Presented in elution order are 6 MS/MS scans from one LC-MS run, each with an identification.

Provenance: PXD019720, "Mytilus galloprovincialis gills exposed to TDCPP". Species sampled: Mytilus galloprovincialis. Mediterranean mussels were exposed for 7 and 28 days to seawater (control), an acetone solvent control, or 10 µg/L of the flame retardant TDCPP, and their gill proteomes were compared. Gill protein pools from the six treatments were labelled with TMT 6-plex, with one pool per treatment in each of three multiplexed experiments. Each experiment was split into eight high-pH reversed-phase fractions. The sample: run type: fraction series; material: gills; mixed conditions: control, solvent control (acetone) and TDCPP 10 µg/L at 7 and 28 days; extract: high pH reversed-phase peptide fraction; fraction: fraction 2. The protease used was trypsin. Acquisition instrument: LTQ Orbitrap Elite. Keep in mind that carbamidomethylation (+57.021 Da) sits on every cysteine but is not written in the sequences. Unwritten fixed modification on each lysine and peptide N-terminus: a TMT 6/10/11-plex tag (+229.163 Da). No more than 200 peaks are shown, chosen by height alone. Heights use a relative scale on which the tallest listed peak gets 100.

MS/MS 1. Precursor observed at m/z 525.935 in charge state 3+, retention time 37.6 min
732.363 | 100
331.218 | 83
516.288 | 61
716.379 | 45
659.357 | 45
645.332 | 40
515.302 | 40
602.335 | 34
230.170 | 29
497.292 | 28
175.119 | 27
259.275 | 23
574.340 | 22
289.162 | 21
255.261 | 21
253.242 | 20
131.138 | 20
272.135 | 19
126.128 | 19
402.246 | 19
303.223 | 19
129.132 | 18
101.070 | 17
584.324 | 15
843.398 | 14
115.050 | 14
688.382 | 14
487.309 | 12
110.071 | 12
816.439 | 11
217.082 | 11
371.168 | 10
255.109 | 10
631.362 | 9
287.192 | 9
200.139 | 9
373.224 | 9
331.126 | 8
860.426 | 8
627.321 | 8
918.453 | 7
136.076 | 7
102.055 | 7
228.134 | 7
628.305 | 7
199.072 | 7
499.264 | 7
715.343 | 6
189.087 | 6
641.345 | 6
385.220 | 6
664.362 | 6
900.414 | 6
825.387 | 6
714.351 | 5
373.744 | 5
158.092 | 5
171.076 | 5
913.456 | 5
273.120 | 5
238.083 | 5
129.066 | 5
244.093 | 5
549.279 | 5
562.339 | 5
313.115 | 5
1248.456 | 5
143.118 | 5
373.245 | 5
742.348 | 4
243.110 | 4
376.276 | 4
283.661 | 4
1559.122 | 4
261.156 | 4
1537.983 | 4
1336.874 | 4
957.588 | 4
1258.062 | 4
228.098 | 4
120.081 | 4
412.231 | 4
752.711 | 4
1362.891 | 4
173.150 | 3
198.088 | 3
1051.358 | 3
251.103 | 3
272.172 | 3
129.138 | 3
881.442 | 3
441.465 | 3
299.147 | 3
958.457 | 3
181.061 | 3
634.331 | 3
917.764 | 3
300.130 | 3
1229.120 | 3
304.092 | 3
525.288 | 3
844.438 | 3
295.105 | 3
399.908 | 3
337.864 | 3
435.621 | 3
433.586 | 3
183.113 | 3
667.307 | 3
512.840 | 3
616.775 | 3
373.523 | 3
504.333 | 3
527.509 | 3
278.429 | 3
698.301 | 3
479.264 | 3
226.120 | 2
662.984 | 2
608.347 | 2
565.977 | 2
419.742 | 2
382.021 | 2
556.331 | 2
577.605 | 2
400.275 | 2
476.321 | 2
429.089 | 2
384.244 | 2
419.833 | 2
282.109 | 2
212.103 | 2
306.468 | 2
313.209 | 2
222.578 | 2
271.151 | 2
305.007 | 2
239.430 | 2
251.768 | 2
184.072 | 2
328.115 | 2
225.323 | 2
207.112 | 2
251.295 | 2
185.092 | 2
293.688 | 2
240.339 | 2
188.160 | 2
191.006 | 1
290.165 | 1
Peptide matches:
1. TPSSGGQSENINR 0.99
Elemental formula: C60[13C]4H107N20[15N]O25
Calculated mass: 1574.7852 Da
Measured neutral mass: 1574.783 Da
Marked peaks:
* 732.363 = y6
* 331.218 = b1
* 516.288 = y4
* 716.379 = b6
* 659.357 = b5
* 645.332 = y5
* 515.302 = b3
* 602.335 = b4
* 230.170 = whole tag
* 497.292 = b3-H2O
* 175.119 = y1
* 574.340 = a4
* 289.162 = y2
* 131.138 = reporter ion
* 272.135 = y2-NH3
* 126.128 = reporter ion
* 402.246 = y3
* 303.223 = a1
* 129.132 = reporter ion
* 101.070 = imm(Q)
* 584.324 = b4-H2O
* 843.398 = y7-NH3
* 115.050 = int GG
* 688.382 = a6
* 487.309 = a3
* 816.439 = a7
* 217.082 = int SE
* 255.109 = int GQS-H2O
* 631.362 = a5
* 200.139 = int NI-CO
* 331.126 = int SEN
* 860.426 = y7
* 627.321 = y5-H2O
* 102.055 = imm(E)
* 228.134 = int NI
* 628.305 = y5-NH3
* 199.072 = int SE-H2O
* 499.264 = y4-NH3
* 715.343 = y6-NH3
* 189.087 = int SE-CO
* 641.345 = b5-H2O
* 385.220 = y3-NH3
* 900.414 = y8-NH3
* 714.351 = y6-H2O
* 158.092 = y1-NH3
* 913.456 = b8-H2O
* 273.120 = int GQS
* 244.093 = int EN
* 313.115 = int SEN-H2O
* 243.110 = int GGQ
* 129.138 = reporter ion
* 844.438 = b7
* 400.275 = a2
* 271.151 = y2-H2O
* 185.092 = int PS
* 290.165 = y2 isotope

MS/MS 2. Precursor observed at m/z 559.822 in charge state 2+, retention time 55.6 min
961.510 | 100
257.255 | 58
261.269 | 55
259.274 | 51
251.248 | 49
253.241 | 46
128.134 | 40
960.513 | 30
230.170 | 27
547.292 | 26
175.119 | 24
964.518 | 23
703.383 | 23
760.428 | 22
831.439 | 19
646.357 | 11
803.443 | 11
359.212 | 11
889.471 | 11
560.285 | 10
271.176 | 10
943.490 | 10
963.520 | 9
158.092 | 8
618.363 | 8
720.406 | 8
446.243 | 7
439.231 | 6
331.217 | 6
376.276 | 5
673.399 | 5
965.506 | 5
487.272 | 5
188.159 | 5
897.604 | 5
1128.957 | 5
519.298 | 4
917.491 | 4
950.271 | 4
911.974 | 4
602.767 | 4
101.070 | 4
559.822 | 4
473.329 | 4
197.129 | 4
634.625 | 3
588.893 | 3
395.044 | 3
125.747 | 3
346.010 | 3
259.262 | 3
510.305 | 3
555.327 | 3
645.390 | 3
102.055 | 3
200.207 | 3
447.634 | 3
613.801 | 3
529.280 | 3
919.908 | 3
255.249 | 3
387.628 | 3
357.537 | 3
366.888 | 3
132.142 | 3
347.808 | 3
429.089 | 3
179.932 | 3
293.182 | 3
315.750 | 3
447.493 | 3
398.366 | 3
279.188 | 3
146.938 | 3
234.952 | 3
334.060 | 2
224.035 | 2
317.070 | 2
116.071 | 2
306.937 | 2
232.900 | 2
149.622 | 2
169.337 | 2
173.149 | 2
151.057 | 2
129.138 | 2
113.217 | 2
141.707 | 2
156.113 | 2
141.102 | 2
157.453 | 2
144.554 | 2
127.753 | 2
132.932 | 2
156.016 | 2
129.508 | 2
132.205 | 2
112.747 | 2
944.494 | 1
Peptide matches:
1. ESTVGQLR 0.99
Elemental formula: C44[13C]4H84N13[15N]O16
Calculated mass: 1117.6294 Da
Measured neutral mass: 1117.629 Da
Marked peaks:
* 128.134 = reporter ion
* 230.170 = whole tag
* 547.292 = b3
* 175.119 = y1
* 703.383 = b5
* 760.428 = y7
* 831.439 = b6
* 646.357 = b4
* 803.443 = a6
* 359.212 = b1
* 271.176 = y2-NH3
* 158.092 = y1-NH3
* 618.363 = a4
* 446.243 = b2
* 331.217 = a1
* 673.399 = y6
* 519.298 = a3
* 101.070 = imm(Q)
* 559.822 = prec 2+
* 555.327 = y5-NH3
* 102.055 = imm(E)
* 529.280 = b3-H2O
* 129.138 = reporter ion

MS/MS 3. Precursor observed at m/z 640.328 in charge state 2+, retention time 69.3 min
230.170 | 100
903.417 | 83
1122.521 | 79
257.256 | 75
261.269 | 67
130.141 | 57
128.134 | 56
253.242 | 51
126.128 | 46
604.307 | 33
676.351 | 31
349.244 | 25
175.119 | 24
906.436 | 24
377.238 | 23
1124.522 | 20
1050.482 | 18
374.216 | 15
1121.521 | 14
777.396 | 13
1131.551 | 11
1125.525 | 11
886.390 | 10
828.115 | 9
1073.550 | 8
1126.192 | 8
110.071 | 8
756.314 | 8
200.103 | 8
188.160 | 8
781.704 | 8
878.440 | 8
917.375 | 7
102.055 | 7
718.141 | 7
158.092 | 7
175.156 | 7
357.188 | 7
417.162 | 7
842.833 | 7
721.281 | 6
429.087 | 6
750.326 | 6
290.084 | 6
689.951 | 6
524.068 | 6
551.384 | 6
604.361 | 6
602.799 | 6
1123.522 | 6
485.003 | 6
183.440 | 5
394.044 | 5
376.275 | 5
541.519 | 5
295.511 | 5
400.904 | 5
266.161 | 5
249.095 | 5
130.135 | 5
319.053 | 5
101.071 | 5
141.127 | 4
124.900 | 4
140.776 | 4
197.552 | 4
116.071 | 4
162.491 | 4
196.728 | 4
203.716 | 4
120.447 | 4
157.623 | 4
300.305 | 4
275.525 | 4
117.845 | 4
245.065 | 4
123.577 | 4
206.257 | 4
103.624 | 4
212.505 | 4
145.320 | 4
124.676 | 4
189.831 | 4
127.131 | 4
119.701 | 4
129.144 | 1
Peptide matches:
1. FPSDTEAQR 0.95
Elemental formula: C52[13C]4H87N14[15N]O19
Calculated mass: 1278.6407 Da
Measured neutral mass: 1278.641 Da
Marked peaks:
* 230.170 = whole tag
* 903.417 = y8
* 130.141 = reporter ion
* 128.134 = reporter ion
* 126.128 = reporter ion
* 604.307 = y5
* 676.351 = b4
* 349.244 = a1
* 175.119 = y1
* 906.436 = b6
* 377.238 = b1
* 374.216 = y3
* 777.396 = b5
* 886.390 = y8-NH3
* 878.440 = a6
* 102.055 = imm(E)
* 158.092 = y1-NH3
* 357.188 = y3-NH3
* 417.162 = int DTEA
* 130.135 = reporter ion
* 101.071 = imm(Q)
* 127.131 = reporter ion
* 129.144 = reporter ion

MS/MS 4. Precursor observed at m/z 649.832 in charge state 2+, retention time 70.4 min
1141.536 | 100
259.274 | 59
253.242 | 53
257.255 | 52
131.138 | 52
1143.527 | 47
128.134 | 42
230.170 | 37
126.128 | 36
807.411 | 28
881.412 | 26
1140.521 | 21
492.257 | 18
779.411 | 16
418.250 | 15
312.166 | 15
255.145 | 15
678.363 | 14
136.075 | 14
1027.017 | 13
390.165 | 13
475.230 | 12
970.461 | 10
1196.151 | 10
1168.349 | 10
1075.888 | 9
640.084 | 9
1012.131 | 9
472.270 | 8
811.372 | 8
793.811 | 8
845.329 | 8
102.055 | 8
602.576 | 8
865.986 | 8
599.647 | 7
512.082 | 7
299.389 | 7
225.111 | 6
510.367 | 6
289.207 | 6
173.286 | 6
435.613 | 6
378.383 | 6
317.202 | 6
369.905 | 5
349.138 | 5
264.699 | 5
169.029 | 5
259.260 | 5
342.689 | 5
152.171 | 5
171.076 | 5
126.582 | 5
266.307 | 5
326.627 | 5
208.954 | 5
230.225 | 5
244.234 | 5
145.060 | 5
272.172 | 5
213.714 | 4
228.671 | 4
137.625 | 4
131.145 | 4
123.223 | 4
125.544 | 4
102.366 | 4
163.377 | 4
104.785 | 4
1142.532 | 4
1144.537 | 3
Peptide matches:
1. STPYEYGPR 0.99
Elemental formula: C56[13C]4H88N13[15N]O18
Calculated mass: 1297.6506 Da
Measured neutral mass: 1297.649 Da
Marked peaks:
* 131.138 = reporter ion
* 128.134 = reporter ion
* 230.170 = whole tag
* 126.128 = reporter ion
* 807.411 = b5
* 881.412 = y7
* 492.257 = y4
* 779.411 = a5
* 418.250 = b2
* 312.166 = y3-NH3
* 255.145 = y2-NH3
* 678.363 = b4
* 136.075 = imm(Y)
* 390.165 = int PYE
* 475.230 = y4-NH3
* 970.461 = b6
* 102.055 = imm(E)
* 289.207 = a1
* 317.202 = b1
* 272.172 = y2
* 131.145 = reporter ion

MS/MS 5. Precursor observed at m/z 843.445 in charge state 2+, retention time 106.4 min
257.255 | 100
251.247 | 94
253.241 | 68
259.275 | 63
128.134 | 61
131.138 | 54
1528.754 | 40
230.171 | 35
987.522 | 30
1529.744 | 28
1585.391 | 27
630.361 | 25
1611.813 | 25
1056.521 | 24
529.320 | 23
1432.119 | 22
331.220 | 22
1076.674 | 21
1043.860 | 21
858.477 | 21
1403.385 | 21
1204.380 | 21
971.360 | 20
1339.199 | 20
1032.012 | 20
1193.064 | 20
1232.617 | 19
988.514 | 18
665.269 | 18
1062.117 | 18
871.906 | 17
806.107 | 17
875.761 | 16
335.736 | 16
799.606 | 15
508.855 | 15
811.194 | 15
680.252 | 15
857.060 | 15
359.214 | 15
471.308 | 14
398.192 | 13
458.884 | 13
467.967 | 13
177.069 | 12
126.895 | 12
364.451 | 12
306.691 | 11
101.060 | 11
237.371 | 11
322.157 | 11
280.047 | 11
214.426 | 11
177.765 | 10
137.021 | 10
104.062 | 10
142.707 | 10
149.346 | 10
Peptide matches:
1. EGITVEEYCK 0.90
Elemental formula: C68[13C]8H122N14[15N]2O24S
Calculated mass: 1684.8748 Da
Measured neutral mass: 1684.875 Da
Marked peaks:
* 128.134 = reporter ion
* 131.138 = reporter ion
* 230.171 = whole tag
* 987.522 = b7
* 630.361 = b4
* 1056.521 = y6
* 529.320 = b3
* 331.220 = a1
* 858.477 = b6
* 359.214 = b1

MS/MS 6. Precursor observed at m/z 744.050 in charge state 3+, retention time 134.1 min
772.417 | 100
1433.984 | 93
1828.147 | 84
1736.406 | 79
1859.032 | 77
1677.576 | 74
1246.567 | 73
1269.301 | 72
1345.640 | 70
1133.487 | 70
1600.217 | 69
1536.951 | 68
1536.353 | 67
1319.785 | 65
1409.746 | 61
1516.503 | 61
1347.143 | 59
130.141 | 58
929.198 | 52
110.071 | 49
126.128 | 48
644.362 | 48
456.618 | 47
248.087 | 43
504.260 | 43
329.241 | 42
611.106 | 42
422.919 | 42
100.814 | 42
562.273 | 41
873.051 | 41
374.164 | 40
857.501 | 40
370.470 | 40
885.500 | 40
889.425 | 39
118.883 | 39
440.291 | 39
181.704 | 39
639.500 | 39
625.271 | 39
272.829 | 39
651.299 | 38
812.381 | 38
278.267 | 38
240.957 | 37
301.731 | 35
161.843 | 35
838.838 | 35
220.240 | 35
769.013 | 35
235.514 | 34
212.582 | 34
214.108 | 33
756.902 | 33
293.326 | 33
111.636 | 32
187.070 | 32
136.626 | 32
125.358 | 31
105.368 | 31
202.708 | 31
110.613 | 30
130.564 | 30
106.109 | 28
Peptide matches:
1. QSQAQIVIDEPLMGSNDR 0.90
Elemental formula: C90[13C]4H157N26[15N]O33S
Calculated mass: 2229.1262 Da
Measured neutral mass: 2229.128 Da
Marked peaks:
* 772.417 = b5
* 1246.567 = y11
* 1345.640 = y12
* 1133.487 = y10
* 130.141 = reporter ion
* 126.128 = reporter ion
* 644.362 = b4
* 857.501 = a6
* 885.500 = b6
* 889.425 = y8